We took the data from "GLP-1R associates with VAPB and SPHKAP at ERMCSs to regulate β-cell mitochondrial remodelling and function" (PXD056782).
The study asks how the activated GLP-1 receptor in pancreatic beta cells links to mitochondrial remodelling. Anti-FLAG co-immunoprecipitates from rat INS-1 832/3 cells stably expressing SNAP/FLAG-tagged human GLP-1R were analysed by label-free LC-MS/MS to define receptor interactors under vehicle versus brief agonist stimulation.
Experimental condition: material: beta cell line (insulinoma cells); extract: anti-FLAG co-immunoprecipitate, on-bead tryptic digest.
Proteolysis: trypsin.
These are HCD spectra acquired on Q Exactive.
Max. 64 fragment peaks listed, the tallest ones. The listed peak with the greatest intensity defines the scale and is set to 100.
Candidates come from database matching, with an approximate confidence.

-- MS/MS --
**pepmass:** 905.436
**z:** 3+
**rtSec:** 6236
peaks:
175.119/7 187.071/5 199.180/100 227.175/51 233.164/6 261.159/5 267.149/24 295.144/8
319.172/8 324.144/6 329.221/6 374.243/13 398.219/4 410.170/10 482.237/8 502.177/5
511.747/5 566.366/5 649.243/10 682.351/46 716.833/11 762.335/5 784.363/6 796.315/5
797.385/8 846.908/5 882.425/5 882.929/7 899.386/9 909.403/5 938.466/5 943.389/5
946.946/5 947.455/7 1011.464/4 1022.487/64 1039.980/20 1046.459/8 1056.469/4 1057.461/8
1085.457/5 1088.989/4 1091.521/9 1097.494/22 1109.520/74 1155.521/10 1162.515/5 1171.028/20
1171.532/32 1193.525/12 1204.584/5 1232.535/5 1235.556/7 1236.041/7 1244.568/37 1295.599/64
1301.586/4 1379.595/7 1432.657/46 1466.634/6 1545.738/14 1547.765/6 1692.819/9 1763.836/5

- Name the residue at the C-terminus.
  That is arginine (R).

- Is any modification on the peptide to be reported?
  No reportable modification.

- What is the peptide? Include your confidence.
  LIFFDGEEAFLHWSPQDSLYGSR
ID confidence: 99%

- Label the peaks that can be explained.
  199.180 a2, 1109.520 y10, 1022.487 b9, 1295.599 y11, 227.175 b2, 1432.657 y12, 682.351 y6, 1244.568 y21++, 1171.532 y20++ isotope, 267.149 internal FF-CO, 1097.494 y19++, 1171.028 y20++, 1039.980 y18++, 1545.738 y13, 374.243 b3, 716.833 y12++, 410.170 internal FFD, 319.172 y3, 482.237 y4, 295.144 internal FF, 797.385 y7, 947.455 y16++ isotope, 175.119 y1, 1235.556 y21-H2O++, 1236.041 y21-NH3++, 882.929 y15++ isotope, 233.164 internal IF-CO, 324.144 internal HW, 882.425 y15++, 1162.515 y20-NH3++, 1763.836 y15, 946.946 y16++, 846.908 b14++, 187.071 internal GE, 511.747 y9++, 261.159 internal IF, 1011.464 y17++, 1088.989 y19-NH3++, 398.219 internal FLH

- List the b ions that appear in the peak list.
  b2, b3, b9 and b14.